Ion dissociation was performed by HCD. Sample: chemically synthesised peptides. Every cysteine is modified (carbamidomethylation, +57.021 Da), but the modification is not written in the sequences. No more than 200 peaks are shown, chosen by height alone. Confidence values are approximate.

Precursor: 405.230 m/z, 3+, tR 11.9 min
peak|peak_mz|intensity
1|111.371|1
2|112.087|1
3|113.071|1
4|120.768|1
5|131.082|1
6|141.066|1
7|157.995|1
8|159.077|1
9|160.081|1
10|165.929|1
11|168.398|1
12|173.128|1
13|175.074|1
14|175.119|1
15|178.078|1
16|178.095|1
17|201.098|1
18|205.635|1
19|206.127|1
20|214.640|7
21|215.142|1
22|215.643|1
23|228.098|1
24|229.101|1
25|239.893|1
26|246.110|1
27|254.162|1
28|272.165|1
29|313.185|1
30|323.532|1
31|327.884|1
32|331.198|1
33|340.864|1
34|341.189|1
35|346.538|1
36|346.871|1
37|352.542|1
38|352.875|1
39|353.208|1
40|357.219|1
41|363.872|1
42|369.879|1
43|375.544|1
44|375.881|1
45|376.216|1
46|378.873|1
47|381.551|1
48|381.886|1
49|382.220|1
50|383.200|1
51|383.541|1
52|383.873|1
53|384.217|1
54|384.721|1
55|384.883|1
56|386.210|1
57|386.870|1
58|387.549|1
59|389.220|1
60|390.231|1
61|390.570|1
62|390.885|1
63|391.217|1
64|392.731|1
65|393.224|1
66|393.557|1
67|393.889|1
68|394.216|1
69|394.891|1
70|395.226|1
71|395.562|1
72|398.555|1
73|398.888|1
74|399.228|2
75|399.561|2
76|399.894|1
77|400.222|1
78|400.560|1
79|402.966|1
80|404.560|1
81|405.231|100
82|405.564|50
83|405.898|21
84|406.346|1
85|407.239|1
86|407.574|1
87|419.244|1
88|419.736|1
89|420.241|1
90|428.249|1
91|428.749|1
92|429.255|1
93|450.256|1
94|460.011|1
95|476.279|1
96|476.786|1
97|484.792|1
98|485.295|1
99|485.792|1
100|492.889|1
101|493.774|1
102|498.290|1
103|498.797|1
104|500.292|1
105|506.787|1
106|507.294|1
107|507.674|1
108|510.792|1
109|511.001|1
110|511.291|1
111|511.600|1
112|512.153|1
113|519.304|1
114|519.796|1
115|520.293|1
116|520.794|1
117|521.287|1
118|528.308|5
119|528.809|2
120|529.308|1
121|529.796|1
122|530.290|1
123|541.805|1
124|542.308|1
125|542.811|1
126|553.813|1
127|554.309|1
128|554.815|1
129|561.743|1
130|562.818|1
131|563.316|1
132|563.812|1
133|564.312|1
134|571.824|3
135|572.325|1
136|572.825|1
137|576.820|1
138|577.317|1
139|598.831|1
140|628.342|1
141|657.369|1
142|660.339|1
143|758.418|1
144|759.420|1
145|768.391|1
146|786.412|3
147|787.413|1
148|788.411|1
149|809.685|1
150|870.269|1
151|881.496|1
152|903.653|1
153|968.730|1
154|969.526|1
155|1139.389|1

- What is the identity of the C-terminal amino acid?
  Arginine [R].

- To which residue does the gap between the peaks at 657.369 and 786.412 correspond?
  A difference of 129.043 is observed; it matches glutamate (E), residue mass 129.043.

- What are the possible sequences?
  ASSLAAREPRR (98%)

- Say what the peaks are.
  112.087 -> imm(R-NH3); 131.082 -> a2; 141.066 -> b2-H2O; 159.077 -> b2; 160.081 -> b2 iso1; 175.119 -> y1; 206.127 -> y3-NH3++; 214.640 -> y3++; 215.142 -> y3++ iso1; 215.643 -> y3++ iso2; 228.098 -> b3-H2O; 229.101 -> b3-H2O iso1; 246.110 -> b3; 254.162 -> internal PR; 323.532 -> y8+++; 352.542 -> y9+++; 352.875 -> y9+++ iso1; 353.208 -> y9+++ iso2; 381.551 -> y10+++; 381.886 -> y10+++ iso1; 382.220 -> y10+++ iso2; 384.217 -> y6-NH3++; 384.721 -> y6-NH3++ iso1; 392.731 -> y6++; 399.228 -> precursor-H2O+++; 399.561 -> precursor-H2O+++ iso1; 399.894 -> precursor-H2O+++ iso2; 405.231 -> precursor+++; 405.564 -> precursor+++ iso1; 405.898 -> precursor+++ iso2; 419.244 -> y7-H2O++; 419.736 -> y7-NH3++; 420.241 -> y7-NH3++ iso1; 428.249 -> y7++; 428.749 -> y7++ iso1; 429.255 -> y7++ iso2; 476.279 -> y8-NH3++; 484.792 -> y8++; 485.295 -> y8++ iso1; 485.792 -> y8++ iso2; 519.304 -> y9-H2O++; 519.796 -> y9-NH3++; 520.293 -> y9-NH3++ iso1; 520.794 -> y9-NH3++ iso2; 528.308 -> y9++; 528.809 -> y9++ iso1; 529.308 -> y9++ iso2; 562.818 -> y10-H2O++; 563.316 -> y10-NH3++; 563.812 -> y10-NH3++ iso1; 564.312 -> y10-NH3++ iso2; 571.824 -> y10++; 572.325 -> y10++ iso1; 572.825 -> y10++ iso2; 657.369 -> b7; 758.418 -> a8; 759.420 -> a8 iso1; 786.412 -> b8; 787.413 -> b8 iso1; 788.411 -> b8 iso2